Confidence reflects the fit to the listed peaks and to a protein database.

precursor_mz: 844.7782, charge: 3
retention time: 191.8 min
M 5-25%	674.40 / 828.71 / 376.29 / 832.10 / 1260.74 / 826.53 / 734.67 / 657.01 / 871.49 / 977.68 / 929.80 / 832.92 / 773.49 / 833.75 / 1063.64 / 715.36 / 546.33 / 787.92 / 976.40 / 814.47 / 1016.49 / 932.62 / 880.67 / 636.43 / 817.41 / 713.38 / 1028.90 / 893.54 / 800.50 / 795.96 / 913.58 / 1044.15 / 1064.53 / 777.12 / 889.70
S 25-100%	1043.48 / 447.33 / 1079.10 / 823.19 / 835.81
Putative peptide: [TMT6plex]-VC[Carbamidomethyl]LIGC[Carbamidomethyl]GFSTGYGSAVQVAK[TMT6plex]
Reliability: 90%
Modified residues: a TMT 6/10/11-plex tag on the N-terminus, carbamidomethylation on C2, carbamidomethylation on C6 and a TMT 6/10/11-plex tag on K20 | Intensity explained: 42% | Neutral mass: 2531.313 Da
Peak labels: y1 376.29 | y2 447.33 | y3 546.33 | y4 674.40 | b4 715.36 | y5 773.49 | y6-H2O 826.53 | b15-H2O 2+ 871.49 | y7-H2O 913.58 | b16 2+ 929.80 | b18 2+ 1043.48 | b19 2+ 1079.10

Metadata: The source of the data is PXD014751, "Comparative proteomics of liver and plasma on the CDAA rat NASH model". Species: Rattus norvegicus. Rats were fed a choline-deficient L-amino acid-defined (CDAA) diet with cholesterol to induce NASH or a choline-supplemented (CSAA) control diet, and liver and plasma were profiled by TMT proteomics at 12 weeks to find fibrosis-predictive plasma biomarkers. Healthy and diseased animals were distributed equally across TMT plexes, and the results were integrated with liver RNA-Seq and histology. The sample: strain: Han Wistar (RjHan:WI); time: 12 weeks on diet; diet: CDAA and CSAA animals mixed in one TMT plex. enzyme=trypsin. Instrument: Orbitrap Fusion Lumos, CID. Expect fragment mass errors of up to 0.5 m/z.